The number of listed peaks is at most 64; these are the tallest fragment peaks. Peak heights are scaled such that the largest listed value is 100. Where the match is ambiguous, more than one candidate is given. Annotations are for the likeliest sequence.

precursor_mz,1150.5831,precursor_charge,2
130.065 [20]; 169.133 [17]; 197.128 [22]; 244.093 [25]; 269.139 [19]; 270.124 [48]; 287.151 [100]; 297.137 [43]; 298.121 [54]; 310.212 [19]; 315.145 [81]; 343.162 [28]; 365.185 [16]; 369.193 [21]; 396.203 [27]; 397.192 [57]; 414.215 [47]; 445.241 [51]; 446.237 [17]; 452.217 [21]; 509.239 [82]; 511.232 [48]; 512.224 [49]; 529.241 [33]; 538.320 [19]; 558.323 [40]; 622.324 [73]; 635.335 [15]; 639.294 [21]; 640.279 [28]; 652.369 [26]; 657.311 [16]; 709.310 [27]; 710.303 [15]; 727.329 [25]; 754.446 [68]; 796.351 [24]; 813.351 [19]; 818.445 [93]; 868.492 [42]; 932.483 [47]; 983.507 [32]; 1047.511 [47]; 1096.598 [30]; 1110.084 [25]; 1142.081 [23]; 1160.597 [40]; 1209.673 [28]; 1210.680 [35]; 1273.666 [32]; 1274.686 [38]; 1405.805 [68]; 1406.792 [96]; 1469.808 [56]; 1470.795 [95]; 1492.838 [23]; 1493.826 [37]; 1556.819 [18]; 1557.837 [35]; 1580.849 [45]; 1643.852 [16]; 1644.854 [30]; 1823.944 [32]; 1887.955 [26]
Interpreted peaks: 365.185: y3 +M[+15.9949]AK | 452.217: y4 +S | 509.239: y5 +G | 622.324: y6 +L | 818.445: y8 +PV | 932.483: y9 +N | 1047.511: y10 +D | 1160.597: y11 +L | 1273.666: y12 +L | 1469.808: y14 +PV | 1556.819: y15 +S | 1643.852: y16 +S | 315.145: b2 +QW | 414.215: b3 +V | 529.241: b4 +D | 445.241: y5-CH4SO | 558.323: y6-CH4SO | 754.446: y8-CH4SO | 868.492: y9-CH4SO | 1096.598: y11-CH4SO | 1405.805: y14-CH4SO | 1492.838: y15-CH4SO | 297.137: b2-H2O | 298.121: b2-NH3 | 396.203: b3-H2O | 397.192: b3-NH3 | 511.232: b4-H2O | 639.294: b5-H2O | 640.279: b5-NH3 | 813.351: b7-H2O | 287.151: a2 | 1142.081: precursor-NH3²⁺ | 169.133: PV-CO internal | 197.128: PV internal | 244.093: DQ internal | 310.212: PVL internal | 343.162: VDQ internal | 538.320: PVLLD internal | 652.369: PVLLDN internal | 1644.854: y16 iso1
Candidate: QWVDQSSPVLLDNPVLGSM[+15.9949]AK (0.99)
Modified residues: oxidation on M19
Mass error: -0.1 ppm
Intensity explained: 67%
Bonds covered: 15 of 20
Organism: Mus musculus
Residues whose order the peaks leave open: Q1-W2, P8-V9, P14-V15, M19-K21

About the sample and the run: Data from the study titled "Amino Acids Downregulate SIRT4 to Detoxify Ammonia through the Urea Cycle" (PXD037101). Sampled organism(s): Mus musculus. The digesting enzyme was trypsin. Instrument used: Orbitrap Fusion Lumos. Fragmentation used: HCD.